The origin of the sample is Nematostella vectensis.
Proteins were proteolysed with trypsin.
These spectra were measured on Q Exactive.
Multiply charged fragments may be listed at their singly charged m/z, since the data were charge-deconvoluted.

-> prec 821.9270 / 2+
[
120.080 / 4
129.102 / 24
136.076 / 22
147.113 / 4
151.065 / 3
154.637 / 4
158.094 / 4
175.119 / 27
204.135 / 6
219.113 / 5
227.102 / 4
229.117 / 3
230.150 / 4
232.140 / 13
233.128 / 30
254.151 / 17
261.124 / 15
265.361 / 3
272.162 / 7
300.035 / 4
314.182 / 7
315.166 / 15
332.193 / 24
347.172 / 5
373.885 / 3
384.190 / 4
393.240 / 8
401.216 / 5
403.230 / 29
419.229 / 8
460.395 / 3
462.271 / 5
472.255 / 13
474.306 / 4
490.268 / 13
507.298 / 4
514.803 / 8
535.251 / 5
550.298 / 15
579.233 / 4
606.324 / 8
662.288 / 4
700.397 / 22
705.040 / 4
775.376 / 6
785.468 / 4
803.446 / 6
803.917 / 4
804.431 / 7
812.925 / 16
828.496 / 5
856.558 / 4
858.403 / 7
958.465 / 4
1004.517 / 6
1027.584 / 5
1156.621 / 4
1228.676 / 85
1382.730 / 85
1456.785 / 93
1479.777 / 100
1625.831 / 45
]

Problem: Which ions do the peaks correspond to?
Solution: 136.076 is Imm-Y | 158.094 is y1-NH3 | 175.119 is y1 | 233.128 is a2 | 261.124 is b2 | 474.306 is y4 | 700.397 is y6 | 812.925 is precursor-H2O^2 | 828.496 is y7 | 1027.584 is y9 | 1156.621 is y10 | 1382.730 is y12 | 1479.777 is y13

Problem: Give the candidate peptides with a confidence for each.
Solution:
- YPPEEAQKPESVIR | 0.99

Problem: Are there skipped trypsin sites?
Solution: Zero missed sites.

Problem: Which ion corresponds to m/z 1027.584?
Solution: Ion: y9. m/z: 1027.584. Corresponds to the last 9 residues (AQKPESVIR), charge 1+.

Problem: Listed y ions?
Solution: y1, y4, y6, y7, y9, y10, y12 and y13.